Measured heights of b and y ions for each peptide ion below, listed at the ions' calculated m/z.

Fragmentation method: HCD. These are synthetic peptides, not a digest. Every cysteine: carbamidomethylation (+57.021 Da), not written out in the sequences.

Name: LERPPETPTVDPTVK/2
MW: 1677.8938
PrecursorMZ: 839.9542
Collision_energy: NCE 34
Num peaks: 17
147.113 16 y1
246.181 14 y2
347.229 3 y3
399.235 17 b3
444.282 59 y4
559.309 4 y5
560.803 2 b10 2+
618.317 4 b11 2+
640.840 3 y12 2+
722.383 7 b6
823.431 8 b7
856.477 3 y8
1021.531 3 b9
1120.600 11 b10
1235.627 100 b11
1280.673 6 y12
1433.727 7 b13

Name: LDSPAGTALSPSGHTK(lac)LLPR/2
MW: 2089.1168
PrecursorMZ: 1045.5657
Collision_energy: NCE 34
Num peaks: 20
175.119 22 y1
229.118 7 b2
272.172 27 y2
316.150 8 b3
385.256 9 y3
498.340 5 y4
589.338 5 y10 2+
698.456 6 y5
713.346 6 b8
799.504 8 y6
887.994 9 y17 2+
936.562 4 y7
993.584 5 y8
1080.616 6 y9
1177.669 100 y10
1264.701 76 y11
1377.785 40 y12
1448.822 25 y13
1549.870 9 y14
1606.891 12 y15

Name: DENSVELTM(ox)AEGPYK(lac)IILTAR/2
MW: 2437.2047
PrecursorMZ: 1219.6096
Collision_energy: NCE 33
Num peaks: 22
175.119 20 y1
245.077 21 b2
246.156 16 y2
347.204 32 y3
359.120 15 b3
446.152 21 b4
460.288 33 y4
545.220 5 b5
573.372 32 y5
674.263 10 b6
686.456 19 y6
787.347 3 b7
886.572 6 y7
888.395 3 b8
1146.688 26 y9
1203.710 100 y10
1332.752 40 y11
1403.789 48 y12
1550.825 15 y13
1651.872 19 y14
1764.956 7 y15
1893.999 6 y16

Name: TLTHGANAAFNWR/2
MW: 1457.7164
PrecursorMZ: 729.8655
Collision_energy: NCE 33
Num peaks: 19
175.119 19 y1
215.139 15 b2
316.187 3 b3
361.198 5 y2
453.246 6 b4
510.267 4 b5
572.276 52 y10 2+
581.304 3 b6
622.310 7 y4
622.800 17 y11 2+
693.347 14 y5
695.347 2 b7
764.384 16 y6
766.384 3 b8
878.427 20 y7
949.464 21 y8
1006.485 100 y9
1143.544 21 y10
1244.592 12 y11

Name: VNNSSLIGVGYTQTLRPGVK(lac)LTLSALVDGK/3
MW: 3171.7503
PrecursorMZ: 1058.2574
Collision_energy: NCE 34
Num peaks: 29
147.113 15 y1
204.134 62 y2
214.119 43 b2
319.161 67 y3
328.162 16 b3
415.194 16 b4
418.230 42 y4
502.226 5 b5
531.314 25 y5
602.351 20 y6
615.310 12 b6
689.383 27 y7
728.394 5 b7
785.415 4 b8
802.467 12 y8
813.483 7 y15 2+
870.025 7 y16 2+
903.515 13 y9
984.578 6 y18 2+
1035.102 10 y19 2+
1116.634 11 y20 2+
1145.144 68 y21 2+
1194.678 7 y22 2+
1223.189 100 y23 2+
1279.731 41 y24 2+
1336.273 12 y25 2+
1379.789 8 y26 2+
1423.305 6 y27 2+
1469.857 24 y14

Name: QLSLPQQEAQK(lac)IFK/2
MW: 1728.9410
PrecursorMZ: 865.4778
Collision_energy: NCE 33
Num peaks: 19
147.113 16 y1
242.150 45 b2
294.181 23 y2
329.182 33 b3
407.265 7 y3
442.266 4 b4
607.381 15 y4
644.848 27 y10 2+
735.440 10 y5
801.448 10 y13 2+
806.477 22 y6
935.520 14 y7
995.516 18 b9
1063.578 16 y8
1123.574 3 b10
1191.637 6 y9
1288.690 100 y10
1401.774 5 y11
1488.806 10 y12